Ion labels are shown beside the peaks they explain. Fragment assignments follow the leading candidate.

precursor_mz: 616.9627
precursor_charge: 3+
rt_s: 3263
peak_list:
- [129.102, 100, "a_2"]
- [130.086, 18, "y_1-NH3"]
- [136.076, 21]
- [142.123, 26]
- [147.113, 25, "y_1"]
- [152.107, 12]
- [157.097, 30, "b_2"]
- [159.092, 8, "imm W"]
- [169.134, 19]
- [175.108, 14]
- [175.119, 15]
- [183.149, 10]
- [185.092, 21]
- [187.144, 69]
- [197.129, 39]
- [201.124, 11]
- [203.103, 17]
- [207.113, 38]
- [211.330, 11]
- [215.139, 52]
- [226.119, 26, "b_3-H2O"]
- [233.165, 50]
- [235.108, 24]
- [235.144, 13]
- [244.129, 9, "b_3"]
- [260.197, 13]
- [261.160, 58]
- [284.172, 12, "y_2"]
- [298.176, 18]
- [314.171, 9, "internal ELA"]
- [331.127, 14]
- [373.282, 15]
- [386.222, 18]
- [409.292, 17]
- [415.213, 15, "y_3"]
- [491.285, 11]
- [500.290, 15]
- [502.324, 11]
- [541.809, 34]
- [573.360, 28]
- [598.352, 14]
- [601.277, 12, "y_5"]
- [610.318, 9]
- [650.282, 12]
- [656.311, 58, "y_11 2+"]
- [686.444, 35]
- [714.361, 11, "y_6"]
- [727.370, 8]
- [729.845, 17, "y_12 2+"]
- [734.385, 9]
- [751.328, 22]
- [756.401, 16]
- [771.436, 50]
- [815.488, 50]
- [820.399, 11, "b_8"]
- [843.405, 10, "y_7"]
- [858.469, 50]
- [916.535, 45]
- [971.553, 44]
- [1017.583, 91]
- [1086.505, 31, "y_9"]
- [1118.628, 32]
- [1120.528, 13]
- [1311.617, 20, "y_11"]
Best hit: GVSFFPQGWELADMHK
Certainty: 99%
Elemental formula: C86H121N21O23S; Calculated monoisotopic mass: 1847.8665 Da; Precursor error: -0.1 ppm; Intensity explained: 26%; Protein match: Sll0513 protein (sll0513, Q55474); Residues: 201-216; Residues the ladder does not order: G1-V2, P6-Q7, A12-D13

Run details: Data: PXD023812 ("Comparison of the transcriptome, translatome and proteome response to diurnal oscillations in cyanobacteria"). Sample origin: Synechocystis sp. PCC 6803 substr. GT-I. Enzyme used for proteolysis: trypsin. For these measurements the instrument was Q Exactive HF and fragmentation was done by HCD.